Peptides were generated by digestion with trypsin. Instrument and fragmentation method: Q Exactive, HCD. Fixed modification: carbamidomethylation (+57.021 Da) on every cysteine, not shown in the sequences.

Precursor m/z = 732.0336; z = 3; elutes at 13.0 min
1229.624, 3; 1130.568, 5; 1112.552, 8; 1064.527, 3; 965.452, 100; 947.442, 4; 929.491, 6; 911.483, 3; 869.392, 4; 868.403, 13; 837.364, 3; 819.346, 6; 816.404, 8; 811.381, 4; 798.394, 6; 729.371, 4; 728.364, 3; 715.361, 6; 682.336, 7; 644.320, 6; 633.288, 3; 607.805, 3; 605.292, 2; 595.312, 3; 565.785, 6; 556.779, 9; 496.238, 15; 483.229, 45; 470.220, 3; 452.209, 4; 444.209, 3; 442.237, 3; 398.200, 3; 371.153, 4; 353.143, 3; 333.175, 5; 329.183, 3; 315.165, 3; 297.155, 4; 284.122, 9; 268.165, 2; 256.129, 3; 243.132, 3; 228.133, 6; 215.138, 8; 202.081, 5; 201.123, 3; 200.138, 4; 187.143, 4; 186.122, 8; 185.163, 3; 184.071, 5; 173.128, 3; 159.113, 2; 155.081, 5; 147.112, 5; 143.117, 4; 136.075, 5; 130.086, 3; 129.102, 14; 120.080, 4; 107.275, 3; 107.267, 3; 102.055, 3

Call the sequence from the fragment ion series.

For precursor m/z 732.0336 and charge 3+: neutral mass 2193.079 Da.

Reading from the C-terminal end, the y series starts at water plus a proton (19.018):
y1 147.112: +128.094 = K
y? 333.175: +186.063 = a gap that fits W, or A + D, or E + G (order open)
y? 496.238: +163.063 = Y
y? 595.312: +99.074 = V
y? 682.336: +87.024 = S
y? 811.381: +129.045 = E
y? 868.403: +57.022 = G
y? 965.452: +97.049 = P
y? 1064.527: +99.075 = V
Last y -> MH+ (whole peptide): 1129.56 = an unread stretch

b series, reading in from the N-terminus, initial value a proton (1.007):
b2 186.122: +185.115 = a gap that fits G + K (order open)
b3 315.165: +129.043 = E
b4 444.209: +129.044 = E
b6 644.320: +200.111 = a gap that fits L/I + S, or T + V (order open)
b7 715.361: +71.041 = A
b8 816.404: +101.043 = T
b9 929.491: +113.087 = L/I
b11 1130.568: +201.077 = a gap that fits N + S (order open)
b12 1229.624: +99.056 = V

Result: [185.115 Da]EE[200.111 Da]ATL[201.077 Da]VPGESVY[186.063 Da]K, incomplete where a mass is shown. L is written for L/I.

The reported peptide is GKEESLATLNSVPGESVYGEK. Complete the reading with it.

185.115 Da is GK, whose residues add up to 185.116.
200.111 Da is SL, whose residues add up to 200.116.
201.077 Da is NS, whose residues add up to 201.075.
186.063 Da is GE, whose residues add up to 186.064.
Peptide mass: 2193.080 Da (calculated).

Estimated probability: 99%
Peak identities: y1 +K at 147.112; y3 +GE at 333.175; y4 +Y at 496.238; y5 +V at 595.312; y6 +S at 682.336; y7 +E at 811.381; y8 +G at 868.403; y9 +P at 965.452; y9++ at 483.229; y10 +V at 1064.527; b2 +GK at 186.122; b3 +E at 315.165; b4 +E at 444.209; b6 +SL at 644.320; b7 +A at 715.361; b8 +T at 816.404; b9 +L at 929.491; b11 +NS at 1130.568; b11++ at 565.785; b12 +V at 1229.624; y1-H2O at 129.102; y1-NH3 at 130.086; y9-H2O at 947.442; b3-H2O at 297.155; b8-H2O at 798.394; b9-H2O at 911.483; b11-H2O at 1112.552; b11-H2O++ at 556.779; int(PG) at 155.081; int(SL-CO) at 173.128; int(NS-H2O) at 184.071; int(TL-CO) at 187.143; int(LN-CO) at 200.138; int(SL) at 201.123; int(NS) at 202.081; int(TL) at 215.138; int(LN) at 228.133; int(PGE) at 284.122; int(TLN) at 329.183; int(PGES) at 371.153; int(NSVP) at 398.200; int(PGESV) at 470.220; int(PGESVY) at 633.288; immonium E at 102.055; immonium Y at 136.075